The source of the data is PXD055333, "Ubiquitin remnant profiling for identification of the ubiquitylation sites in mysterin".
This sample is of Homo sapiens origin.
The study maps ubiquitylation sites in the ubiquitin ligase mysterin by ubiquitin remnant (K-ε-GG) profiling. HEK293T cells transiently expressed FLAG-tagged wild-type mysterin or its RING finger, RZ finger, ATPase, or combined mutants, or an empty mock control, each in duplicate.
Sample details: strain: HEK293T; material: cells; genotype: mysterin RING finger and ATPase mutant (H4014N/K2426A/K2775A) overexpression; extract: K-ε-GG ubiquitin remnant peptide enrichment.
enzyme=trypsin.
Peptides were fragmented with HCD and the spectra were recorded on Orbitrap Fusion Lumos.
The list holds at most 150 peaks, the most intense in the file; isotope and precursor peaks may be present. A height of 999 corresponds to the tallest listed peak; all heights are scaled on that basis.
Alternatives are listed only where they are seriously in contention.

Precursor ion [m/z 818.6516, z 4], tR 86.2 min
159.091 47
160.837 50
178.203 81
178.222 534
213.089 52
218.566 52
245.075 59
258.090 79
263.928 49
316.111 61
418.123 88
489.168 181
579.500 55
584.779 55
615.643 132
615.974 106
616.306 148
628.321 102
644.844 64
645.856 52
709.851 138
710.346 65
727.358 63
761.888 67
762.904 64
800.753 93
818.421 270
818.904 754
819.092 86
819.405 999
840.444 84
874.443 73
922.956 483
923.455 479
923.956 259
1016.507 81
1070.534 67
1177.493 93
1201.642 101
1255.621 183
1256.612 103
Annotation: b3 at 418.123; b4 at 489.168; y16^3 at 615.643; y16^3 iso1 at 615.974; y16^3 iso2 at 616.306; y11^2 at 644.844; y15^2 at 874.443; y16^2 at 922.956; y16^2 iso1 at 923.455; y16^2 iso2 at 923.956; y19-NH3^2 at 1070.534; y10 at 1201.642
Plausible peptides:
1. (+42.01)-MDEAVGDLK(+114.04)QALPC(+57.02)VAESPTVHVEVHQR, 0.60
2. something unlisted, 0.40
Neutral mass: 3270.577 Da